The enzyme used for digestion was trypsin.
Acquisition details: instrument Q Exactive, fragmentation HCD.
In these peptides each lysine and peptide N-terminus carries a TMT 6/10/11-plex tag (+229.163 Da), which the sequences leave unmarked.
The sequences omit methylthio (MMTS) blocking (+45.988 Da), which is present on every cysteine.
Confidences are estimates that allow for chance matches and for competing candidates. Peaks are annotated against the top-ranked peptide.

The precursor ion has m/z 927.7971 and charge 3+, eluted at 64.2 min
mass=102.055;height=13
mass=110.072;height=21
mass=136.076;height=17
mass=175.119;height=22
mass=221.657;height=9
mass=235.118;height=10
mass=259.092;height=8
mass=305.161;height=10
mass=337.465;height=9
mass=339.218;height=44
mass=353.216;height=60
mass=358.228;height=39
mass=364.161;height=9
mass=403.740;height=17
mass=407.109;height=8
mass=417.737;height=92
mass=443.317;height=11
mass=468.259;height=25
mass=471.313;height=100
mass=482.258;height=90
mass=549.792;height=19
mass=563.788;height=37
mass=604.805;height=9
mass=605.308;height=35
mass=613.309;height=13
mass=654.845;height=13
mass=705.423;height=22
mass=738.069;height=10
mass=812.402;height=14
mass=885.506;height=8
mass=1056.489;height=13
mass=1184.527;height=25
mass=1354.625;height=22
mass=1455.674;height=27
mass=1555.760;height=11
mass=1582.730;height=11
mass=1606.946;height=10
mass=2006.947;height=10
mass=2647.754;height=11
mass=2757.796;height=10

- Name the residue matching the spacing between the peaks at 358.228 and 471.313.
  The gap is 113.085, which matches leucine or isoleucine (L/I), residue mass 113.084.

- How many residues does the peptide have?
  21 residues.

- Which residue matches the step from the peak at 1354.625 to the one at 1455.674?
  Peak-to-peak difference 101.049; matches threonine (T), residue mass 101.048.

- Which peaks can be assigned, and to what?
  y1 175.12, y4 613.31, y6 812.40, y9 1184.53, y11 1354.63, y12 1455.67, b1 358.23, b2 471.31, b4 705.42, b4^2 353.22, b5^2 417.74, b6^2 482.26, b7^2 563.79, y2-17 305.16, b8-18^2 605.31, b9-18^2 654.85, a2 443.32, internal PH 235.12, internal EE 259.09, internal PHE 364.16, Imm-E 102.06, Imm-H 110.07, Imm-Y 136.08

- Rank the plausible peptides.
  QIPHEEYTVTGLEENAQYQFR
Confidence: 99%

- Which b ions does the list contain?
  b1, b2, b4, b5, b6 and b7.

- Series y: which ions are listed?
  y1, y4, y6, y9, y11 and y12.

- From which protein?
  Titin (Q28733), residues 1177 to 1197.